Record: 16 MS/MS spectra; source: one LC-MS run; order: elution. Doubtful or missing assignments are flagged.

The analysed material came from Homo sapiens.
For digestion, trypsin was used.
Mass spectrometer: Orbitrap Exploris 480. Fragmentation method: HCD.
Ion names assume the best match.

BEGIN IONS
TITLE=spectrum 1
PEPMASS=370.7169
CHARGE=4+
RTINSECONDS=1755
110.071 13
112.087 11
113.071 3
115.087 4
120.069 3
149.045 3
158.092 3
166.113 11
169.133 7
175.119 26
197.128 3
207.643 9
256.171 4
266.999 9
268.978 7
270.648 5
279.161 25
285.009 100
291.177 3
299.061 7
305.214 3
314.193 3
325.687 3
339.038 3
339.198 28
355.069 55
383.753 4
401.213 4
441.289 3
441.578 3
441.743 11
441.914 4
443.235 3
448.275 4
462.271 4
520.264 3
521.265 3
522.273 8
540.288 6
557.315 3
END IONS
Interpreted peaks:
- y1 +R, 175.119
- y2 2+ +R, 166.113
- y4 +PE, 557.315
- y4 2+, 279.161
- y7 2+ +PVE, 441.743
- b5 2+, 462.271
- y1-NH3, 158.092
- y2-NH3, 314.193
- y3-NH3, 443.235
- y4-NH3, 540.288
- y4-NH3 2+, 270.648
- b2-NH3 2+, 291.177
- immonium H, 110.071
- immonium R-NH3, 112.087
- tag ion, 305.214
Call: [+304.2071]-HRPVEPERR
How sure: very strong
Modified residues: a TMTpro tag on the N-terminus | Elemental formula: C57[13C]7H107N21[15N]2O17 | Error: -0.4 ppm | Explained intensity: 31% | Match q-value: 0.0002

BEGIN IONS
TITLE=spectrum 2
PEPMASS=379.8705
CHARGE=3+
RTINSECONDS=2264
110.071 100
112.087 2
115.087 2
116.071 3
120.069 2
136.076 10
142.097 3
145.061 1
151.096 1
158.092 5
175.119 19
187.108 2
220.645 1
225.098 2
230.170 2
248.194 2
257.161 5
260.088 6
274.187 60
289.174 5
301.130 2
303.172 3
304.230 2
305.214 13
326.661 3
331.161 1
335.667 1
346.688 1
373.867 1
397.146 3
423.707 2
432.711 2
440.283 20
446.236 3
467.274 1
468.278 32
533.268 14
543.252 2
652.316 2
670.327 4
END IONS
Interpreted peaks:
- y1 +R, 175.119
- y2 +V, 274.187
- y4 +GD, 446.236
- y5 +S, 533.268
- y6 +H, 670.327
- y6 2+, 335.667
- b1 +[+304.2071]-Y, 468.278
- b2 2+ +H, 303.172
- b3 2+ +S, 346.688
- b5 2+ +GD, 432.711
- y1-NH3, 158.092
- y2-NH3, 257.161
- y6-H2O, 652.316
- y6-H2O 2+, 326.661
- b5-H2O 2+, 423.707
- a1, 440.283
- prec-H2O 3+, 373.867
- int. SG, 145.061
- int. HS, 225.098
- int. SGD, 260.088
- int. HSGD, 397.146
- immonium H, 110.071
- immonium R-NH3, 112.087
- immonium Y, 136.076
- tag ion, 305.214
Call: [+304.2071]-YHSGDVR
How sure: very strong
Modified residues: a TMTpro tag on the N-terminus | Elemental formula: C43[13C]7H77N13[15N]2O15 | Error: -0.2 ppm | Explained intensity: 91% | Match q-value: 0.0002

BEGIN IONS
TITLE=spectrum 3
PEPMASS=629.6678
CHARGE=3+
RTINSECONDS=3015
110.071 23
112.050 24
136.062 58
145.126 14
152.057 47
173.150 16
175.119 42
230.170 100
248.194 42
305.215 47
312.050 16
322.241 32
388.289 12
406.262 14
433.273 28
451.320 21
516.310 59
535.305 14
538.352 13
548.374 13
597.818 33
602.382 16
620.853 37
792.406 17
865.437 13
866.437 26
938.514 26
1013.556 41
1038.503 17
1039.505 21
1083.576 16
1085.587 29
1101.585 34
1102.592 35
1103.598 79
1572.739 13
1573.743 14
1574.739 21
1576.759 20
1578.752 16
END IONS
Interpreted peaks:
- y1 +R, 175.119
- b1 +[+304.2071]-Q, 433.273
- tag ion, 305.215
Call: [+304.2071]-QMQDDEQK[+304.2071]TR
How sure: weak

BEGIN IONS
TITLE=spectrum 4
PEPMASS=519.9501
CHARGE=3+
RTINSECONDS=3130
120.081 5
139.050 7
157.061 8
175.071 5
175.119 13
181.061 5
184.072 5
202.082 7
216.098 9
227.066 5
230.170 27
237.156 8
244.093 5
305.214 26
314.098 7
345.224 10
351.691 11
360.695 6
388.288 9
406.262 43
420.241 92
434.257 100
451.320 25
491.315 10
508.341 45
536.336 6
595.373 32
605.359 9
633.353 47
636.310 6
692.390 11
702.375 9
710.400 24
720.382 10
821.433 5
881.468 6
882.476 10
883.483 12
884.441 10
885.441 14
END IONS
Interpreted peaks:
- y1 +K[+304.2071], 451.320
- y2 +G, 508.341
- y3 +S, 595.373
- y4 +D, 710.400
- b1 +[+304.2071]-D, 420.241
- b3 +VN, 633.353
- b4 +S, 720.382
- y4-H2O, 692.390
- y5-NH3, 821.433
- b4-H2O, 702.375
- a2, 491.315
- a3, 605.359
- int. NS-H2O, 184.072
- int. NS, 202.082
- int. SQ, 216.098
- int. QD, 244.093
- tag ion, 305.214
Call: [+304.2071]-DVNSQDSGK[+304.2071]
How sure: very strong
Modified residues: a TMTpro tag on the N-terminus and a TMTpro tag on K9 | Elemental formula: C52[13C]14H110N14[15N]4O24 | Error: -0.4 ppm | Explained intensity: 53% | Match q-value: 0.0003

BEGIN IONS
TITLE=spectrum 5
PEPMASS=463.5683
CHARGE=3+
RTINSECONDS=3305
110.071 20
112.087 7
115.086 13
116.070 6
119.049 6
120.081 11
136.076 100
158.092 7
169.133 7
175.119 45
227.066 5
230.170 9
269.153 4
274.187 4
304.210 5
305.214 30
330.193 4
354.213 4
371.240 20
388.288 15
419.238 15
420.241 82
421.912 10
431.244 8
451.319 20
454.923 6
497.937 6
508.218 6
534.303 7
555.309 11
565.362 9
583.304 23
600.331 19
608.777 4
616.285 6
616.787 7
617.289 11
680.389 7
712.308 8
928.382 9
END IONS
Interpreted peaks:
- y1 +R, 175.119
- y4 +SMD, 508.218
- y6 +GF, 712.308
- y8 +SE, 928.382
- y1-NH3, 158.092
- b3-H2O 2+, 330.193
- immonium R-NH3, 112.087
- immonium F, 120.081
- tag ion, 305.214
Call: [+304.2071]-RSEGFSMDR
How sure: very strong
Modified residues: a TMTpro tag on the N-terminus | Elemental formula: C51[13C]7H94N16[15N]2O19S | Error: -0.6 ppm | Explained intensity: 21% | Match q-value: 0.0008

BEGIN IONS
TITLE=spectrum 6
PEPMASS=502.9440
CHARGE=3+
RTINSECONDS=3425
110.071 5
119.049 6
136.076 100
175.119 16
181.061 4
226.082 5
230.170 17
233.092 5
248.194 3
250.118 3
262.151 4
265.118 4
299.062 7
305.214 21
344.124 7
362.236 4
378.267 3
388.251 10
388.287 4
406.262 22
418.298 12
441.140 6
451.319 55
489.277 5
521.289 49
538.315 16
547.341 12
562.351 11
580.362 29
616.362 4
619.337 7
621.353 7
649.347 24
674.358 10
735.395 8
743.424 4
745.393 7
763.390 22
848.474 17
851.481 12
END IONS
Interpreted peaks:
- y1 +R, 175.119
- y2 +S, 262.151
- y4 +QV, 489.277
- y6 +GQ, 674.358
- y7 +A, 745.393
- b1 +[+304.2071]-L, 418.298
- b2 +E, 547.341
- b3-H2O, 616.362
- tag ion, 305.214
Call: [+304.2071]-LESQAGQQVSR
How sure: strong
Close rivals: [+304.2071]-TDQNYEK[+304.2071] at M+1 [very weak]
More than one sequence is compatible with the scan.
Modified residues: a TMTpro tag on the N-terminus | Elemental formula: C56[13C]7H108N18[15N]2O22 | Error: -1.4 ppm | Explained intensity: 16% | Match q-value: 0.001

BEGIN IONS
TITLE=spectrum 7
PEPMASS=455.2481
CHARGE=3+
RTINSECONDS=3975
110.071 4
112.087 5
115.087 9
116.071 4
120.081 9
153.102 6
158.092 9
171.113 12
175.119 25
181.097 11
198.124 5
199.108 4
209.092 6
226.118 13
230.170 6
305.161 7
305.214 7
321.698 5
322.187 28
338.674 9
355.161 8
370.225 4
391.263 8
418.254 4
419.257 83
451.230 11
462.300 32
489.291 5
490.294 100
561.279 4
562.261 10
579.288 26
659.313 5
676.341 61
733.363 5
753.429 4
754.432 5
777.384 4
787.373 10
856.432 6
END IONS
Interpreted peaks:
- y1 +R, 175.119
- y2 +F, 322.187
- y3 +E, 451.230
- y3 2+, 226.118
- y4 +Q, 579.288
- y5 +P, 676.341
- y5 2+, 338.674
- y6 +T, 777.384
- b1 +[+304.2071]-N, 419.257
- b2 +A, 490.294
- y1-NH3, 158.092
- y2-NH3, 305.161
- y4-H2O, 561.279
- y4-NH3, 562.261
- y5-NH3, 659.313
- y7-H2O, 856.432
- a1, 391.263
- a2, 462.300
- int. PT-CO, 171.113
- int. PT-H2O, 181.097
- int. PT, 199.108
- int. PQE, 355.161
- immonium R-NH3, 112.087
- immonium F, 120.081
- tag ion, 305.214
Call: [+304.2071]-NAPTPQEFR
How sure: very strong
Modified residues: a TMTpro tag on the N-terminus | Elemental formula: C54[13C]7H95N15[15N]2O18 | Error: +0.6 ppm | Explained intensity: 86% | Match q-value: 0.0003

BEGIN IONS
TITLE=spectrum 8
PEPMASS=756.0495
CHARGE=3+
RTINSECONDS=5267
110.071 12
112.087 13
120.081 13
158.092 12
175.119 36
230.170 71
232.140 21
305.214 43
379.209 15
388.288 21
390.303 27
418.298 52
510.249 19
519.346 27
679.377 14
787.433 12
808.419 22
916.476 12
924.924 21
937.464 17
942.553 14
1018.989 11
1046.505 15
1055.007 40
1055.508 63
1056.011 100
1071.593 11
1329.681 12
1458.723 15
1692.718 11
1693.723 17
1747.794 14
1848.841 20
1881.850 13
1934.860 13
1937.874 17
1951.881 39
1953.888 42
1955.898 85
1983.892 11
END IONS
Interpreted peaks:
- y1 +R, 175.119
- y2 +G, 232.140
- y3 +F, 379.209
- y4 +M, 510.249
- y5 +K[+304.2071], 942.553
- y6 +E, 1071.593
- y8 +EE, 1329.681
- y9 +E, 1458.723
- y11 +C[+57.0215]E, 1747.794
- y12 +T, 1848.841
- y12 2+, 924.924
- b1 +[+304.2071]-L, 418.298
- b2 +T, 519.346
- b3 +C[+57.0215], 679.377
- b4 +E, 808.419
- b5 +E, 937.464
- b12 2+, 1046.505
- y1-NH3, 158.092
- a1, 390.303
- immonium R-NH3, 112.087
- immonium F, 120.081
- tag ion, 305.214
Call: [+304.2071]-LTC[+57.0215]EEEEEK[+304.2071]MFGR
How sure: very strong
Modified residues: a TMTpro tag on the N-terminus, carbamidomethylation on C3 and a TMTpro tag on K9 | Elemental formula: C84[13C]14H158N20[15N]4O32S2 | Error: +0.0 ppm | Explained intensity: 43% | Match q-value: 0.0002

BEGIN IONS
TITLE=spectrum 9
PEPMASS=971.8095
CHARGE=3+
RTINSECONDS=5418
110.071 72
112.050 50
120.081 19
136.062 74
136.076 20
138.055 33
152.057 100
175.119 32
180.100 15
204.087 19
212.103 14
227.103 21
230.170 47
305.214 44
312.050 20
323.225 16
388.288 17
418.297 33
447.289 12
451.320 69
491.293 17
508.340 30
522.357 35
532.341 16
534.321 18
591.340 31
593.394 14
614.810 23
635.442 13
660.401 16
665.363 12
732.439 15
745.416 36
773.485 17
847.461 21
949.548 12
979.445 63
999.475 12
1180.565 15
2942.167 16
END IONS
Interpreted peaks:
- y1 +K[+304.2071], 451.320
- y2 +G, 508.340
- y6, 999.475
- b1 +[+304.2071]-I, 418.297
- b2 +N, 532.341
- b3 +Q, 660.401
- b4 +I, 773.485
- immonium H, 110.071
- tag ion, 305.214
Call: [+304.2071]-INQISLDESGEHMGVC[+57.0215]SEDGK[+304.2071]
How sure: strong
Modified residues: a TMTpro tag on the N-terminus, carbamidomethylation on C16 and a TMTpro tag on K21 | Elemental formula: C108[13C]14H199N29[15N]4O44S2 | Error: -2.6 ppm | Explained intensity: 27% | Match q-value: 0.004

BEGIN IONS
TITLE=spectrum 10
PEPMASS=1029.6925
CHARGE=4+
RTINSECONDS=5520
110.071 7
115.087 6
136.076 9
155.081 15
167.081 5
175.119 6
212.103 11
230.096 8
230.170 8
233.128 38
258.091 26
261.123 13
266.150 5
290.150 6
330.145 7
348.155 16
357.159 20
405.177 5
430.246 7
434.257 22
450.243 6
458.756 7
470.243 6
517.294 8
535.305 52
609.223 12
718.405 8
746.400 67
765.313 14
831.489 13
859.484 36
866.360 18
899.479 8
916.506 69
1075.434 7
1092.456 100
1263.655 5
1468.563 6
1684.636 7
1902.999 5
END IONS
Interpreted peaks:
- y1 +R, 175.119
- y4 +C[+57.0215]NC[+57.0215], 609.223
- y6 +GV, 765.313
- y7 +T, 866.360
- y9 +PE, 1092.456
- y12 +TC[+57.0215]D, 1468.563
- y14 +SE, 1684.636
- b1 +[+304.2071]-E, 434.257
- b2 +T, 535.305
- b4 +PN, 746.400
- b5 +L, 859.484
- b6 +G, 916.506
- b9 +PYS, 1263.655
- y9-NH3, 1075.434
- b2-H2O, 517.294
- b6-NH3, 899.479
- a4, 718.405
- a5, 831.489
- int. GP, 155.081
- int. PN, 212.103
- int. PC[+57.0215]-CO, 230.096
- int. PY-CO, 233.128
- int. PC[+57.0215], 258.091
- int. PY, 261.123
- int. PYS-H2O, 330.145
- int. PYS, 348.155
- int. PC[+57.0215]V, 357.159
- int. GPYS, 405.177
- int. PC[+57.0215]VL, 470.243
- immonium H, 110.071
- immonium Y, 136.076
Call: [+304.2071]-ETPNLGPYSPC[+57.0215]VLC[+57.0215]AC[+57.0215]NGHSETC[+57.0215]DPETGVC[+57.0215]NC[+57.0215]R
How sure: strong
Modified residues: a TMTpro tag on the N-terminus, carbamidomethylation on C11, carbamidomethylation on C14, carbamidomethylation on C16, carbamidomethylation on C23, carbamidomethylation on C30 and carbamidomethylation on C32 | Elemental formula: C159[13C]7H260N48[15N]2O60S6 | Error: +1.9 ppm | Explained intensity: 92% | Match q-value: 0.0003

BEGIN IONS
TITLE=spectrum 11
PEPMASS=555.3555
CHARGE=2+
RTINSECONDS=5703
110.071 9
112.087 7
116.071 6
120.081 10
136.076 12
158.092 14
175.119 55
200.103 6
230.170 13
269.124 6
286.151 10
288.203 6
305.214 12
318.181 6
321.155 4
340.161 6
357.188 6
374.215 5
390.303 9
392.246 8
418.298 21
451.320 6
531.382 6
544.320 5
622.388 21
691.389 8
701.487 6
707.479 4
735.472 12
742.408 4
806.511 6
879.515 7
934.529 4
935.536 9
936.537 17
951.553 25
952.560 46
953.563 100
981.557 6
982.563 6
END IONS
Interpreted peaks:
- y1 +R, 175.119
- y2 +I, 288.203
- b1 +[+304.2071]-L, 418.298
- b2 +I, 531.382
- b4 +GF, 735.472
- y1-NH3, 158.092
- a1, 390.303
- a4, 707.479
- int. IGF, 318.181
- immonium R-NH3, 112.087
- immonium F, 120.081
- tag ion, 305.214
Call: [+304.2071]-LIGFSIR
How sure: weak
Close rivals: [+304.2071]-LLIGAYR [very weak]; [+304.2071]-ILLGAYR [very weak]

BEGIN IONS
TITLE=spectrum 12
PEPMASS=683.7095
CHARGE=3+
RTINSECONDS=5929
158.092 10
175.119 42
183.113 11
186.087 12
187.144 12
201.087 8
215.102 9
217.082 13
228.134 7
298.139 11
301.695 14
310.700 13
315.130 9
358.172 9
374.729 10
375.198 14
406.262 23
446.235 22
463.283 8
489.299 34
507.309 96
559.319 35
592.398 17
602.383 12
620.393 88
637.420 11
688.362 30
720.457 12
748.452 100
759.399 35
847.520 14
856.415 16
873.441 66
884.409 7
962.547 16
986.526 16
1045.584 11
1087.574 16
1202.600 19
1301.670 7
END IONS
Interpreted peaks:
- y1 +R, 175.119
- y3 +AE, 375.198
- y4 +A, 446.235
- y5 +L, 559.319
- y6 +E, 688.362
- y7 +A, 759.399
- y8 +N, 873.441
- y9 +L, 986.526
- y10 +T, 1087.574
- y11 +D, 1202.600
- y12 +V, 1301.670
- b1 +[+304.2071]-T, 406.262
- b2 +T, 507.309
- b3 +L, 620.393
- b4 +Q, 748.452
- b5 +V, 847.520
- b6 +D, 962.547
- y1-NH3, 158.092
- y3-NH3, 358.172
- y8-NH3, 856.415
- b2-H2O, 489.299
- b3-H2O, 602.383
- b7-H2O, 1045.584
- a3, 592.398
- a4, 720.457
- int. NA, 186.087
- int. AE, 201.087
- int. VD, 215.102
- int. DT, 217.082
- int. QV, 228.134
- int. NAE, 315.130
Call: [+304.2071]-TTLQVDTLNAELAAER
How sure: very strong
Modified residues: a TMTpro tag on the N-terminus | Elemental formula: C81[13C]7H150N22[15N]2O31 | Error: -0.4 ppm | Explained intensity: 89% | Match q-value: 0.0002

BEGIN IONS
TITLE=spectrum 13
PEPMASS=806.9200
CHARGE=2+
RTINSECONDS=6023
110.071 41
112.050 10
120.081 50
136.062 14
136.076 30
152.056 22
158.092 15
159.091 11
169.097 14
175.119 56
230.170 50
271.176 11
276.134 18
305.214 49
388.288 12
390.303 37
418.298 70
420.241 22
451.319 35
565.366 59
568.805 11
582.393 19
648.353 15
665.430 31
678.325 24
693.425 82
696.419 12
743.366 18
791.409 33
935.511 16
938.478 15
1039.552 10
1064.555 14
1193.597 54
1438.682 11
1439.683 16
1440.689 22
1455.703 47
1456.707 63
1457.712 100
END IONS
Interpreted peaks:
- y1 +R, 175.119
- y7, 935.511
- y8 +E, 1064.555
- y9 +E, 1193.597
- b1 +[+304.2071]-D, 420.241
- b3 +EE, 678.325
- b4 +L, 791.409
- b5 +F, 938.478
- y1-NH3, 158.092
- y2-NH3, 271.176
- immonium F, 120.081
- tag ion, 305.214
Call: [+304.2071]-DEELFQMQIR
How sure: very strong
Modified residues: a TMTpro tag on the N-terminus | Elemental formula: C64[13C]7H114N16[15N]2O22S | Error: +0.2 ppm | Explained intensity: 29% | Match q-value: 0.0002

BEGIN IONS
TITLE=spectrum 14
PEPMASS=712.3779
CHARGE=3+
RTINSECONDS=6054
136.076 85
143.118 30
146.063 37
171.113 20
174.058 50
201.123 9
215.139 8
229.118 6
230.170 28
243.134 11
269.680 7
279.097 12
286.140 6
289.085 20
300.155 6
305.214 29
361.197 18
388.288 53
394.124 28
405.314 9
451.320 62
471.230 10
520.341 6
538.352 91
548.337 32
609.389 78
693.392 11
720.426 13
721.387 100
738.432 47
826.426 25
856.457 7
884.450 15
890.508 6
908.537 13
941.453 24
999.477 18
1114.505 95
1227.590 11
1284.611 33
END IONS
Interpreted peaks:
- y1 +K[+304.2071], 451.320
- y2 +S, 538.352
- y2 2+, 269.680
- y3 +A, 609.389
- y4 +E, 738.432
- y6 +GL, 908.537
- b1 +[+42.0106]-M, 174.058
- b2 +D, 289.085
- b3 +K[+304.2071], 721.387
- b3 2+, 361.197
- b4 +Y, 884.450
- b5 +D, 999.477
- b6 +D, 1114.505
- b7 +L, 1227.590
- b8 +G, 1284.611
- y2-H2O, 520.341
- y4-H2O, 720.426
- a1, 146.063
- a3, 693.392
- a4, 856.457
- int. LG-CO, 143.118
- int. LG, 171.113
- int. DL-CO, 201.123
- int. LE-CO, 215.139
- int. DL, 229.118
- int. LE, 243.134
- int. YD, 279.097
- int. DLG, 286.140
- int. GLE, 300.155
- int. YDD, 394.124
- int. DK[+304.2071], 548.337
- int. DK[+304.2071]YD, 826.426
- immonium Y, 136.076
- tag ion, 305.214
Call: [+42.0106]-MDK[+304.2071]YDDLGLEASK[+304.2071]
How sure: very strong
Modified residues: acetylation on the N-terminus, a TMTpro tag on K3 and a TMTpro tag on K13 | Elemental formula: C81[13C]14H153N17[15N]4O31S | Error: +0.3 ppm | Explained intensity: 89% | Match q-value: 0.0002

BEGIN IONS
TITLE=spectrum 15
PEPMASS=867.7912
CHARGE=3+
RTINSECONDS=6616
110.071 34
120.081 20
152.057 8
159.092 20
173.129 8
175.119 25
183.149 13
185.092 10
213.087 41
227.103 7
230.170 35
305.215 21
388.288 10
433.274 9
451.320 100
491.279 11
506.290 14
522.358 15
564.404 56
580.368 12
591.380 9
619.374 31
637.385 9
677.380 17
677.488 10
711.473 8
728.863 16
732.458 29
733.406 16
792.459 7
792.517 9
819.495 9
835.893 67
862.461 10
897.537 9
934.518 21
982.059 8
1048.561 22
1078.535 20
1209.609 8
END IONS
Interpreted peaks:
- y1 +K[+304.2071], 451.320
- y2 +I, 564.404
- y3 +I, 677.488
- y4 +D, 792.517
- b2 +[+304.2071]-SN, 506.290
- b3 +I, 619.374
- b4 +L, 732.458
- b5 +S, 819.495
- b6 +D, 934.518
- b7 +N, 1048.561
- a3, 591.380
- int. PD-CO, 185.092
- int. PD, 213.087
- immonium F, 120.081
- tag ion, 305.215
Call: [+304.2071]-SNILSDNPDFSDEADIIK[+304.2071]
How sure: very strong
Modified residues: a TMTpro tag on the N-terminus and a TMTpro tag on K18 | Elemental formula: C101[13C]14H183N23[15N]4O40 | Error: +2.0 ppm | Explained intensity: 50% | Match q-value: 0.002
Probably co-isolated: [+304.2071]-ESGVGQTDWSGVEAGEFLK[+304.2071] [z=3] - b4 677.380, y3 711.473, b6 862.461, y5 897.537, b8 1078.535

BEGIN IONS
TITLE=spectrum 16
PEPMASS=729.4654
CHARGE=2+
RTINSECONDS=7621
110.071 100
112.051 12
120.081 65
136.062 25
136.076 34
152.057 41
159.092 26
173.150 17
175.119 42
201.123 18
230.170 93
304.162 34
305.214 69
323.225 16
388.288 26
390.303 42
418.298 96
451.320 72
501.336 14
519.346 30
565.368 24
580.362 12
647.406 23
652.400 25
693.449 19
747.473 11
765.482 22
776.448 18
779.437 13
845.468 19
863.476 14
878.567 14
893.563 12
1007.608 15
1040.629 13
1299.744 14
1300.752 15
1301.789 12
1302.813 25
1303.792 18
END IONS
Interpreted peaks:
- y1 +K[+304.2071], 451.320
- y2 +E, 580.362
- y3 +L, 693.449
- y5 +SL, 893.563
- y6 +F, 1040.629
- b1 +[+304.2071]-I, 418.298
- b2 +F, 565.368
- b3 +S, 652.400
- b4 +L, 765.482
- b5 +L, 878.567
- b6 +E, 1007.608
- b4-H2O, 747.473
- a1, 390.303
- immonium F, 120.081
- tag ion, 305.214
Call: [+304.2071]-IFSLLEK[+304.2071]
How sure: very strong
Modified residues: a TMTpro tag on the N-terminus and a TMTpro tag on K7 | Elemental formula: C57[13C]14H118N10[15N]4O17 | Error: +0.8 ppm | Explained intensity: 42% | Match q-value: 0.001